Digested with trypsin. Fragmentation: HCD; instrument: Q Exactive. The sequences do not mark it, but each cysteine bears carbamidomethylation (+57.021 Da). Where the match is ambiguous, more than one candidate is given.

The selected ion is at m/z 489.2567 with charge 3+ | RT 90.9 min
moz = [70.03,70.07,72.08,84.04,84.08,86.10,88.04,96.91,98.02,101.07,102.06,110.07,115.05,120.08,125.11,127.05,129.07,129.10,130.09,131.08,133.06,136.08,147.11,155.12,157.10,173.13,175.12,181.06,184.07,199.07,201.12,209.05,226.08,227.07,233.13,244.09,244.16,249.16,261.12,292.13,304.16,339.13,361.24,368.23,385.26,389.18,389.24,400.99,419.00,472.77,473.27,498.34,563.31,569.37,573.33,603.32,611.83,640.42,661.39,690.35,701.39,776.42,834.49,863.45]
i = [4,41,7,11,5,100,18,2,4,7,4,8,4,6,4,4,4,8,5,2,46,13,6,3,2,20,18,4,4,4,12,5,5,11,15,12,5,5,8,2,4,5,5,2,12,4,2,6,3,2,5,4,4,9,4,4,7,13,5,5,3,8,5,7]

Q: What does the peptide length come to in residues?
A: Number of residues: 13.

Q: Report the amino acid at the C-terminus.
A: Arginine, i.e. R.

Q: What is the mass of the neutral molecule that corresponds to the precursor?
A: 1464.748 Da; that is (m/z − 1.00728) times 3.

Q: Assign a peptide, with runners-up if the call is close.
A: DQPYQGHAALPLR
Confidence in the match: near certain, 99%
Other candidates: none

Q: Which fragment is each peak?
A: {"70.07": "imm(P)", "84.04": "imm(Q-NH3)", "86.10": "imm(L/I)", "88.04": "a1", "101.07": "imm(Q)", "110.07": "imm(H)", "136.08": "imm(Y)", "175.12": "y1", "226.08": "b2-H2O", "227.07": "b2-NH3", "233.13": "int PY-CO", "244.09": "b2", "261.12": "int PY", "292.13": "int YQ", "368.23": "y3-NH3", "385.26": "y3", "389.18": "int QPY", "389.24": "y7 2+", "473.27": "y9-NH3 2+", "498.34": "y4", "563.31": "y10 2+", "569.37": "y5", "603.32": "y11-NH3 2+", "611.83": "y11 2+", "640.42": "y6", "834.49": "y8"}

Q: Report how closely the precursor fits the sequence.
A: The m/z should be 489.2564 in theory, so the error is +0.6 ppm.

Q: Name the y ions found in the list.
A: y1, y3, y4, y5, y6, y7, y8, y10 and y11.

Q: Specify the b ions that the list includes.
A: b2.

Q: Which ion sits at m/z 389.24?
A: Peak m/z 389.24 -> y7 2+: the last 7 residues (HAALPLR), charge 2+.